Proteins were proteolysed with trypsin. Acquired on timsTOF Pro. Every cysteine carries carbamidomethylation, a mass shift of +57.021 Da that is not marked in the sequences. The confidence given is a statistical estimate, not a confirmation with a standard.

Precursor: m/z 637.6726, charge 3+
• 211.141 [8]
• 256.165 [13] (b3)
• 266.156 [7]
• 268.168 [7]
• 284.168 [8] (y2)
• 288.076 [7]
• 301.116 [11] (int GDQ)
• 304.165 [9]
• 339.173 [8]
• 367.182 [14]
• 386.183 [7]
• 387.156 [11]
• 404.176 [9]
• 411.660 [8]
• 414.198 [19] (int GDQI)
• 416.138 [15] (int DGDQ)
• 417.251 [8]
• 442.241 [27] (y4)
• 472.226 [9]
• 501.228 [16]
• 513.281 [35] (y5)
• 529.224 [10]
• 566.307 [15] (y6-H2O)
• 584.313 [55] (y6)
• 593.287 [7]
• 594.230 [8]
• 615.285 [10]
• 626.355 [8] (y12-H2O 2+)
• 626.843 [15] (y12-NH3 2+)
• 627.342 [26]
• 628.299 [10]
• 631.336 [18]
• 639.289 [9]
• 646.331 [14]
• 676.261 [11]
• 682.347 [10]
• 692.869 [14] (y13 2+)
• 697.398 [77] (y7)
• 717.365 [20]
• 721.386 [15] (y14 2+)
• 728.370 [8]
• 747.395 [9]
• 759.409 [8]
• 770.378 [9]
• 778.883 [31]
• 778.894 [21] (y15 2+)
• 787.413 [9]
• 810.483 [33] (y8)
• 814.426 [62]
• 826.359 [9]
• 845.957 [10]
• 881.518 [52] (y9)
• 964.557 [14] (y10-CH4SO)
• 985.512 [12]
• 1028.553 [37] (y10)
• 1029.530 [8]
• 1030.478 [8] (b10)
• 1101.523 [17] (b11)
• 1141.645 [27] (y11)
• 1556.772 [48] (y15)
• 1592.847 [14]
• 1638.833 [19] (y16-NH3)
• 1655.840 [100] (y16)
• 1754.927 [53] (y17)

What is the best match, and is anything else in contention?
GVVVDGDQIM(ox)AIIAAASHK (confidence 0.99)

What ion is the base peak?
What appears at m/z 1655.840 is y16, namely the last 16 residues (VDGDQIMAIIAAASHK), charge 1+.

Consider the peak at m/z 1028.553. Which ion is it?
The ion y10 gives the peak at m/z 1028.553; it corresponds to the last 10 residues (MAIIAAASHK), charge 1+.

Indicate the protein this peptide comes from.
Phosphoglucosamine mutase (glmM, B8GXK7), residues 258 to 276.